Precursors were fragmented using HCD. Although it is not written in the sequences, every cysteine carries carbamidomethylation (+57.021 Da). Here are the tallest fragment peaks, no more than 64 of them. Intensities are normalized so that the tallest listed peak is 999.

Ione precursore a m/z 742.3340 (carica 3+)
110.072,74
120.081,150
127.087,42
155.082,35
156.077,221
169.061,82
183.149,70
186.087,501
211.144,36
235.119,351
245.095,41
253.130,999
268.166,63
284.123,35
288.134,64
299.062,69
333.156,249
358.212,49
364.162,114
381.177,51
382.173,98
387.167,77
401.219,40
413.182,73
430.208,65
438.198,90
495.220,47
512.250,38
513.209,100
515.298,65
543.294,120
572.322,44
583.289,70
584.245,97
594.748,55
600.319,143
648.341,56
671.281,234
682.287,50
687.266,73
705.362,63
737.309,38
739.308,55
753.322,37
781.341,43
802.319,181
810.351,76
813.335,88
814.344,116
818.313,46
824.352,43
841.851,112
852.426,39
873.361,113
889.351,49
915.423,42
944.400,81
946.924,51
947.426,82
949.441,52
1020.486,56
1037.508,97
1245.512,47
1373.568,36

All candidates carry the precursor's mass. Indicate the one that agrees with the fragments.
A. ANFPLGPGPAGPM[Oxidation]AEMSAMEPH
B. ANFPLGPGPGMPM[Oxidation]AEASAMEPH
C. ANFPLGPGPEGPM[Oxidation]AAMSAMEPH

Final answer: C, ANFPLGPGPEGPM[Oxidation]AAMSAMEPH.

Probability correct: 99%
Ion assignments: y1 +H at 156.077, y2 +P at 253.130, y3 +E at 382.173, y4 +M at 513.209, y5 +A at 584.245, y6 +S at 671.281, y7 +M at 802.319, y8 +A at 873.361, y9 +A at 944.400, y11^2+ +PM[Oxidation] at 594.748, y12 +G at 1245.512, y16^2+ at 813.335, y17^2+ +G at 841.851, y19^2+ +PL at 946.924, b2 +AN at 186.087, b3 +F at 333.156, b4 +P at 430.208, b5 +L at 543.294, b6 +G at 600.319, b11 at 1037.508, y2-H2O at 235.119, y3-H2O at 364.162, y16-CH4SO^2+ at 781.341, b2-NH3 at 169.061, b4-NH3 at 413.182, b6-NH3 at 583.289, b11-NH3 at 1020.486, a5 at 515.298, a6 at 572.322, internal GP-CO at 127.087, internal GP at 155.082, internal PL-CO at 183.149, internal PL at 211.144, internal PM[Oxidation] at 245.095, internal PLG at 268.166, internal GPE at 284.123, internal FPL at 358.212, internal PGPE at 381.177, internal PM[Oxidation]AA at 387.167, internal PGPEG at 438.198, imm(H) at 110.072, imm(F) at 120.081, y19^2+ M+1 at 947.426